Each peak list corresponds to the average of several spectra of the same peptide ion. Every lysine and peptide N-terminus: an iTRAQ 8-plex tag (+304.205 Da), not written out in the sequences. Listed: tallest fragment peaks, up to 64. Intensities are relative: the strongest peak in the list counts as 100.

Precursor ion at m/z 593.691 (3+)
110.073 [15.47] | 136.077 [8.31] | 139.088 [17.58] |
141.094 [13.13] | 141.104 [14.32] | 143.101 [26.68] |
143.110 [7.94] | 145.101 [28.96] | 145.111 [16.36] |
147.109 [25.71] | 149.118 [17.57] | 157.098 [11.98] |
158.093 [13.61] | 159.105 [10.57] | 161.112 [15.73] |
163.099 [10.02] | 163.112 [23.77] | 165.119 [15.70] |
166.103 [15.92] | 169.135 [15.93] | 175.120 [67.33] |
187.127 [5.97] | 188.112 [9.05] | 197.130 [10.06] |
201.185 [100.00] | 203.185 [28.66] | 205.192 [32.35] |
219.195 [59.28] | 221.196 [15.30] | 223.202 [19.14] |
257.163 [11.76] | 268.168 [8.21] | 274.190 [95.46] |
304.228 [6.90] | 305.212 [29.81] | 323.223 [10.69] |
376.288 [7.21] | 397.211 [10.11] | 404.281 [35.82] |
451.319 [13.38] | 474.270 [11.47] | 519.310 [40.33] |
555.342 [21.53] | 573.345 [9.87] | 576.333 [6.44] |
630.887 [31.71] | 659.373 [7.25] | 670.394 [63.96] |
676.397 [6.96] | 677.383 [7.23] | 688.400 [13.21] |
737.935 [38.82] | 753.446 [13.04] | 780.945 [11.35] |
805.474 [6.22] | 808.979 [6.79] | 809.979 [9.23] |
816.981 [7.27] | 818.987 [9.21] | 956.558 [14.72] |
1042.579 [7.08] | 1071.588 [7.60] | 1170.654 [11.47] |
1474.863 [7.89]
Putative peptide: VDGTKPVAEVR (0.99)
Mods: only the fixed ones | Chemical formula: C64[13C]14H135N21[15N]2O23 | Explained intensity: 40% | Residues the ladder does not order: A8-E9
Marked peaks:
175.120 → y1
274.190 → y2
474.270 → y4
573.345 → y5
670.394 → y6
630.887 → y9(2+)
688.400 → y10(2+)
404.281 → b1
519.310 → b2
576.333 → b3
677.383 → b4
555.342 → b5(2+)
753.446 → b9(2+)
158.093 → y1-NH3
257.163 → y2-NH3
659.373 → b4-H2O
376.288 → a1
268.168 → internal PVA
397.211 → internal PVAE
305.212 → intact tag

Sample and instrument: Sample origin: Escherichia coli. Fragmentation used: HCD.